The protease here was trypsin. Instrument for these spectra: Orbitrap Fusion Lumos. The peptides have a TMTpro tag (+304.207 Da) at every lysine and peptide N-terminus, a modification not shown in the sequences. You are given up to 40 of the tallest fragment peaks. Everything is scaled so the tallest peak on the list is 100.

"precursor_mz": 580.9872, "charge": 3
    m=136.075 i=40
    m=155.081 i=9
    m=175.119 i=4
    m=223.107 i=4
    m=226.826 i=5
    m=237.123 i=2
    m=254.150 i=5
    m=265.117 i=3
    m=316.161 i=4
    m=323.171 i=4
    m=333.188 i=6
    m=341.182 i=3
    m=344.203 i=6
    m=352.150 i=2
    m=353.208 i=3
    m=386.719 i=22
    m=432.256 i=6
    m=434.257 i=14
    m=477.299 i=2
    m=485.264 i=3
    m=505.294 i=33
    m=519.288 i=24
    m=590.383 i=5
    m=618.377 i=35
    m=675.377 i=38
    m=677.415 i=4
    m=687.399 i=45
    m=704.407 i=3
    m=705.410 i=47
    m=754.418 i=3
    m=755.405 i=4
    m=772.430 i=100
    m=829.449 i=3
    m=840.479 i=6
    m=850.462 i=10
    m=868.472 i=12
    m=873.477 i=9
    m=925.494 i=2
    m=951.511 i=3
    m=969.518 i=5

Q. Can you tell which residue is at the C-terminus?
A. It is arginine (R).

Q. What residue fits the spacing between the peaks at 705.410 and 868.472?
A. A residue mass of 163.063, that of tyrosine (Y), matches the observed gap of 163.062.

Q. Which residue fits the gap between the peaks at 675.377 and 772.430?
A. Gap of 97.053 observed, consistent with residue mass 97.053 for proline (P).

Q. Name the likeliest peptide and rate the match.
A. EALSYTPGVSVGTR
Certainty: secure

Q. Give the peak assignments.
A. 136.075 (imm(Y)), 155.081 (int PG), 175.119 (y1), 237.123 (int YT-CO), 254.150 (int PGV), 265.117 (int YT), 316.161 (y3-NH3), 333.188 (y3), 341.182 (int PGVS), 352.150 (int SYT), 386.719 (y8++), 432.256 (y4), 434.257 (b1), 477.299 (a2), 505.294 (b2), 519.288 (y5), 590.383 (a3), 618.377 (b3), 675.377 (y7), 677.415 (a4), 687.399 (b4-H2O), 705.410 (b4), 754.418 (y8-H2O), 755.405 (y8-NH3), 772.430 (y8), 840.479 (a5), 850.462 (b5-H2O), 868.472 (b5), 873.477 (y9), 951.511 (b6-H2O), 969.518 (b6)

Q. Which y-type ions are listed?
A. y1, y3, y4, y5, y7, y8 and y9.